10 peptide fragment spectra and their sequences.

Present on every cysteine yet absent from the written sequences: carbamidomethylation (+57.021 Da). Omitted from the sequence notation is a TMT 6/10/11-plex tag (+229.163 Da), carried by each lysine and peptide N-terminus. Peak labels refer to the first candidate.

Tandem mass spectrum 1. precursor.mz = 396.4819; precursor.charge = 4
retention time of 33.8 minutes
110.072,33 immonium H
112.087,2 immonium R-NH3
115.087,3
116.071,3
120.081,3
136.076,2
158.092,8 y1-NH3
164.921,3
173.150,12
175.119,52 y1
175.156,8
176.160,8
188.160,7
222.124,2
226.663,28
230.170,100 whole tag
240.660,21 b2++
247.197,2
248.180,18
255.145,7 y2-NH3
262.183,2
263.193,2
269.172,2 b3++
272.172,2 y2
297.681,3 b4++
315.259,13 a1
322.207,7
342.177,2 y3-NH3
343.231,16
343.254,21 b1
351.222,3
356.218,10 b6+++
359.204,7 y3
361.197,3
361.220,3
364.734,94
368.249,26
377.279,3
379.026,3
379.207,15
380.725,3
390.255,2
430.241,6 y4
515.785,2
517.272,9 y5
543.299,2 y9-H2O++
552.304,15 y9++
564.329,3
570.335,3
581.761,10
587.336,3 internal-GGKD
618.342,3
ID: LHGGKDSASPR, 99%
Modified residues: only the fixed ones; Organism: Mus musculus; Neutral mass: 1581.898 Da

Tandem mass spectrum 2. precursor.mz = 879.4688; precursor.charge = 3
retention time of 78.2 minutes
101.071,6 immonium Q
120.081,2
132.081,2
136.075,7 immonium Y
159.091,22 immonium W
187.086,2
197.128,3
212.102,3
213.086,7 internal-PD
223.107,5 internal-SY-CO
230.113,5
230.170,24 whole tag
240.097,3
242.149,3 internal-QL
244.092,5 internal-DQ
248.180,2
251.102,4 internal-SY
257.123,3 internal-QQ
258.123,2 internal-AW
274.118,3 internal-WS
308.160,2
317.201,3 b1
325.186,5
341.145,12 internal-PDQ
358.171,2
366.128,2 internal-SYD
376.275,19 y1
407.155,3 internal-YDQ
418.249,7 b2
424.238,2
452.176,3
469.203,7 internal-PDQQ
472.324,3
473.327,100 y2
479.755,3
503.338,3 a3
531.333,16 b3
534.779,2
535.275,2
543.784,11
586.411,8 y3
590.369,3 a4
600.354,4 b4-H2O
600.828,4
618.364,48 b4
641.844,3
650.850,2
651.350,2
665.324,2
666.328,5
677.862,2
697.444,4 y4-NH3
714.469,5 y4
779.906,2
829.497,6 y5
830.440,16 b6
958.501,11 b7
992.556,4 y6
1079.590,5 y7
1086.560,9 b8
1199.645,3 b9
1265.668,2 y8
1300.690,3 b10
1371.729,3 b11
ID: STLSPDQQLTAWSYDQLPK, 99%
Modified residues: only the fixed ones; Organism: Mus musculus; Neutral mass: 2635.385 Da

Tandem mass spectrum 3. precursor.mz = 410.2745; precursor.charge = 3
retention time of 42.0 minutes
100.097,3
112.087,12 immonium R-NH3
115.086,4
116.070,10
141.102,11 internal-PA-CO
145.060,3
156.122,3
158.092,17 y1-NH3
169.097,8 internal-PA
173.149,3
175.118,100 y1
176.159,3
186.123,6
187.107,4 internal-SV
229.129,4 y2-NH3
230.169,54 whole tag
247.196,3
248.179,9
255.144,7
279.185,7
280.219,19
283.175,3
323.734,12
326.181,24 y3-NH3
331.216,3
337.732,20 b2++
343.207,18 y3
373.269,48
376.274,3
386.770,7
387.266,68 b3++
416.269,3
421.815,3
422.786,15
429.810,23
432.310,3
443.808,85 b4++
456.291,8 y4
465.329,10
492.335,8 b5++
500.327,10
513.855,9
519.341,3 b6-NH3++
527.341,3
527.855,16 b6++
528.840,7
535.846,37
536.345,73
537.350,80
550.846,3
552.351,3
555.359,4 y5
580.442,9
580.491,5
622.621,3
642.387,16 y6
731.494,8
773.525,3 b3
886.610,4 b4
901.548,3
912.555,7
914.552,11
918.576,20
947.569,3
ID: KSVLPAR, 99%
Modified residues: only the fixed ones; Organism: Mus musculus; Neutral mass: 1227.802 Da

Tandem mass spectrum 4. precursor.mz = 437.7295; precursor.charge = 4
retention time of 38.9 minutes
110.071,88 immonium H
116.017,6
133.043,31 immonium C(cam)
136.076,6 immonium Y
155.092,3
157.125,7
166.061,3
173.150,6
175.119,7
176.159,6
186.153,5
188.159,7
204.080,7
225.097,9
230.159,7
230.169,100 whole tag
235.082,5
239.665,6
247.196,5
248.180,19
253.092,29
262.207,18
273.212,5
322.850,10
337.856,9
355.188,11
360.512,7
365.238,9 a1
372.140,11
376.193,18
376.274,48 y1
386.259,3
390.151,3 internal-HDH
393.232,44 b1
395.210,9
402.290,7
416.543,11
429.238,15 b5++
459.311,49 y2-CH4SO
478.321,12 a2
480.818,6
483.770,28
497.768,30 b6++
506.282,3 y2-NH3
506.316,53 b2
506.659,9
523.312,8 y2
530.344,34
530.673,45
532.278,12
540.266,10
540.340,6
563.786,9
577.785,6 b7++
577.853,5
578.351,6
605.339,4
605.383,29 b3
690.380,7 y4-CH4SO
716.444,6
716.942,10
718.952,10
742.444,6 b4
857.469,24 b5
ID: YIVHDHCAM[+15.9949]K, 99%
Modified residues: oxidation on M9; Organism: Mus musculus; Neutral mass: 1746.889 Da

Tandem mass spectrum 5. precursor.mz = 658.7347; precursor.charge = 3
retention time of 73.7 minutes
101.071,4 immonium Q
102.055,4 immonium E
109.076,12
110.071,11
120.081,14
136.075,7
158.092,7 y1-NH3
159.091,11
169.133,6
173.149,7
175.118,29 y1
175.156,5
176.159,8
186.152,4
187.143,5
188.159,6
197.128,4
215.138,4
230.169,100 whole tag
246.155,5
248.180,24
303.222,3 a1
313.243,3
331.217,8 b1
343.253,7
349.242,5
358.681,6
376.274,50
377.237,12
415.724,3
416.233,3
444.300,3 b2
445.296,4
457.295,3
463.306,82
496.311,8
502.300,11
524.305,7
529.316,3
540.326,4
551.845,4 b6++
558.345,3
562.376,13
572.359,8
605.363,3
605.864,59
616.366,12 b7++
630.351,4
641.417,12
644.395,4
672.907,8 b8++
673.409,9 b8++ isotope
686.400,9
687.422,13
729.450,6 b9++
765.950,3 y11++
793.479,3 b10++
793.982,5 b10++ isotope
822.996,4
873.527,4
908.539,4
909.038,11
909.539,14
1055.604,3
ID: TLTAKEELLQTLR, 90%
Modified residues: only the fixed ones; Organism: Mus musculus; Neutral mass: 1973.182 Da

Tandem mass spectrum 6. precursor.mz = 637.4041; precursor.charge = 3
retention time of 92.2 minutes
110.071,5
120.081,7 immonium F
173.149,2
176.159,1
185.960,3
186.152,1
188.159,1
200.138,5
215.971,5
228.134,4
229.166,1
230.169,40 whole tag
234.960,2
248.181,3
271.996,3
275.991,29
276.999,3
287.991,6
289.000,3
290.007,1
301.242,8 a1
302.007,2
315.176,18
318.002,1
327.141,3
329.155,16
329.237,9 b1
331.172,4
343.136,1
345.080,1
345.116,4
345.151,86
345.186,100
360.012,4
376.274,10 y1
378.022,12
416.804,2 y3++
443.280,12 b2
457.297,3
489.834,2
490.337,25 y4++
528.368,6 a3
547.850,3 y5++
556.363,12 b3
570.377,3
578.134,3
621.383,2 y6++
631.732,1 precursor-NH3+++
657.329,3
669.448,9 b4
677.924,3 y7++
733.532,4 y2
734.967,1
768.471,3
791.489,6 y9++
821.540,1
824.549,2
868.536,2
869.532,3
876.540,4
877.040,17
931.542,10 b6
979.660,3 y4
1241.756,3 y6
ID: VNILFDFVKK, 99%
Modified residues: only the fixed ones; Organism: Mus musculus; Neutral mass: 1909.190 Da

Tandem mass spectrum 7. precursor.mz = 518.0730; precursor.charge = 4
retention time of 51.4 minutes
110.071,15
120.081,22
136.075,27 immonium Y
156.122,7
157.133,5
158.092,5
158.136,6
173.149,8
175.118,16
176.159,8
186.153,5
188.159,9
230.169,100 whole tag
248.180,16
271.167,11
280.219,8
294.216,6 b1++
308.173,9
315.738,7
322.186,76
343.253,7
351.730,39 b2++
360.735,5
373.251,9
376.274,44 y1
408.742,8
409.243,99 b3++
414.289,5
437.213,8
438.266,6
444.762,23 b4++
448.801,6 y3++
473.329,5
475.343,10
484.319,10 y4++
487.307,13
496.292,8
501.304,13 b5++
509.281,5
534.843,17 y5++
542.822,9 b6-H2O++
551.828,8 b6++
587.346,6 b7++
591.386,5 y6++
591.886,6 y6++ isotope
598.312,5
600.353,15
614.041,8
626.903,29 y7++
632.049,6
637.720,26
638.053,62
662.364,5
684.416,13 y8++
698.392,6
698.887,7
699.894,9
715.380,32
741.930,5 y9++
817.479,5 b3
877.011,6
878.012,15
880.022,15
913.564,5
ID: KDDAITAYKK, 99%
Modified residues: only the fixed ones; Organism: Mus musculus; Neutral mass: 2068.263 Da

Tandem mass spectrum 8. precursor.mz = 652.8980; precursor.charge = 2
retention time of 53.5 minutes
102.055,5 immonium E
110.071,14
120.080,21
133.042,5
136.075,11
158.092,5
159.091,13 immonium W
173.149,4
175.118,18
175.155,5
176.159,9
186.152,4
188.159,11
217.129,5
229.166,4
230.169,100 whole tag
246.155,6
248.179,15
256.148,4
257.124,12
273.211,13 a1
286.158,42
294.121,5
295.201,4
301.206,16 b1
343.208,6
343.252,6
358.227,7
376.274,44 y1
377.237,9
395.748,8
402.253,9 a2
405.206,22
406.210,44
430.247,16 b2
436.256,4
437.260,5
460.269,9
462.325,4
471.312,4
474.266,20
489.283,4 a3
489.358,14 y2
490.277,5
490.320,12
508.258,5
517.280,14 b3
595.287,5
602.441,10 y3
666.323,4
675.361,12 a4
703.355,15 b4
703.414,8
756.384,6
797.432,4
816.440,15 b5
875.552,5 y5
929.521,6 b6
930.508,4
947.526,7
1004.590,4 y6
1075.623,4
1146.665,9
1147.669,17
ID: AESWLLK, 99%
Modified residues: only the fixed ones; Organism: Mus musculus; Neutral mass: 1303.781 Da

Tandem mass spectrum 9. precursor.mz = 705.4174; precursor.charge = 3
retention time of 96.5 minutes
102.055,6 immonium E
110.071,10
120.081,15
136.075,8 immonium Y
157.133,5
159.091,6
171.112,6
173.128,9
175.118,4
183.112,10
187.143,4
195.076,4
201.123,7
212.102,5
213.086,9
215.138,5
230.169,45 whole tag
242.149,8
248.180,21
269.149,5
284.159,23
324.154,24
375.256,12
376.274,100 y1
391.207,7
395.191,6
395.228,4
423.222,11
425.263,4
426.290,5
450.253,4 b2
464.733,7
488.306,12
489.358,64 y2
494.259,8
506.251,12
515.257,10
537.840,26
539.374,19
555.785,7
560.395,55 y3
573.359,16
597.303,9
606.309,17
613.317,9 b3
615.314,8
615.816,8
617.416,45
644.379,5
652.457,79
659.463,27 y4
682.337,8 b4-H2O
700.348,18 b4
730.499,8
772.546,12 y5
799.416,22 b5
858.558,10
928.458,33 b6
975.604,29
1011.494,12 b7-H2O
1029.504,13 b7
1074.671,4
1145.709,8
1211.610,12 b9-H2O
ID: GYYSVETVTLLVALK, 99%
Modified residues: only the fixed ones; Neutral mass: 2113.230 Da

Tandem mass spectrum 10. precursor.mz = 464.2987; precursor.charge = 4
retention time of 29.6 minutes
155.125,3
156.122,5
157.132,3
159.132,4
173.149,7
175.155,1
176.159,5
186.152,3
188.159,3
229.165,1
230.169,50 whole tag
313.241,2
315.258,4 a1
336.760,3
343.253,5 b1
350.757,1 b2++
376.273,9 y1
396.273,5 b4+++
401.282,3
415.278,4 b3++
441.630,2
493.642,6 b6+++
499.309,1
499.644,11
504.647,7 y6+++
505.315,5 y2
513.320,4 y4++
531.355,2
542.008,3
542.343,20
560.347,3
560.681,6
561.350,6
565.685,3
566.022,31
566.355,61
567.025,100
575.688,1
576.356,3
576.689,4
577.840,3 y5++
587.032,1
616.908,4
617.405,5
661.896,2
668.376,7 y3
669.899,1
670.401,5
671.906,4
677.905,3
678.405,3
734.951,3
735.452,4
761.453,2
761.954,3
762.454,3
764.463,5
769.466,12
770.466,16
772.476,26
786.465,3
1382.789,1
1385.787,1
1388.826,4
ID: LKEKYEK, 90%
Modified residues: only the fixed ones; Neutral mass: 1853.166 Da

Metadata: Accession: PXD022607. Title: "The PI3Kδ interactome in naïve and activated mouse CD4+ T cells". Biological source: Mus musculus. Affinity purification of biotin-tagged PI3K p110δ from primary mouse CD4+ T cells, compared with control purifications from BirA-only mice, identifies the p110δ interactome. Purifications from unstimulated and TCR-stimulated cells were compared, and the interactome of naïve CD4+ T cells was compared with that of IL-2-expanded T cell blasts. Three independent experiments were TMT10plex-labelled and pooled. Sample conditions: material: CD4+ T cell blasts; extract: streptavidin affinity purification; mixed: p110δ-AviTag vs control pull-down, unstimulated vs TCR-stimulated. The peptides result from digestion with trypsin. Mass spectrometer Q Exactive Plus, fragmentation HCD.